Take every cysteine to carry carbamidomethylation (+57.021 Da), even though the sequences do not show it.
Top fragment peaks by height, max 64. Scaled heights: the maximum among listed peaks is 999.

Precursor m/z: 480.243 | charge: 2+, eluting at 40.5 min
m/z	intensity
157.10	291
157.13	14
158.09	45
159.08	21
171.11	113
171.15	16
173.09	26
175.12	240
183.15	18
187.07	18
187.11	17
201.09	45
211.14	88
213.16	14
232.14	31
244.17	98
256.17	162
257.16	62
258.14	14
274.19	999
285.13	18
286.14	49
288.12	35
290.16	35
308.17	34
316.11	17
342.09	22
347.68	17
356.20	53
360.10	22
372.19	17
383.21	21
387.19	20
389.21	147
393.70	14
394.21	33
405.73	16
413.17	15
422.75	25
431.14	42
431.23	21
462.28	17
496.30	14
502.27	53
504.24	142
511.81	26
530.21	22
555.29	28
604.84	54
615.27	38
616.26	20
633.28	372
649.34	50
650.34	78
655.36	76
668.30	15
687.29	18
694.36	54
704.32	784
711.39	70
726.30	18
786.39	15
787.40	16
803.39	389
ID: GVVAEDDVR
Estimated probability: 99%
Protein: Metallo-beta-lactamase family protein (SPO3036, Q5LP16)
Residues: 191-199
Species: Ruegeria pomeroyi
Order not shown by the fragments: G1-V2
Assignments:
y1 +R	175.12
y2 +V	274.19
y3 +D	389.21
y4 +D	504.24
y5 +E	633.28
y6 +A	704.32
y7 +V	803.39
b2 +GV	157.10
b3 +V	256.17
y1-17	158.09
y2-17	257.16
y3-17	372.19
y5-18	615.27
y6-17	687.29
internal VA	171.11
internal AE-28	173.09
internal AE	201.09
internal AED	316.11
internal EDD-18	342.09
internal EDD	360.10
internal AEDD	431.14

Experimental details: The study covers Alteromonas macleodii and Ruegeria pomeroyi DSS-3. Conditions of this sample: strain: DSS-3; material: cells; medium: glucose + acetate. The enzyme used for digestion was trypsin. Measured on Orbitrap Fusion.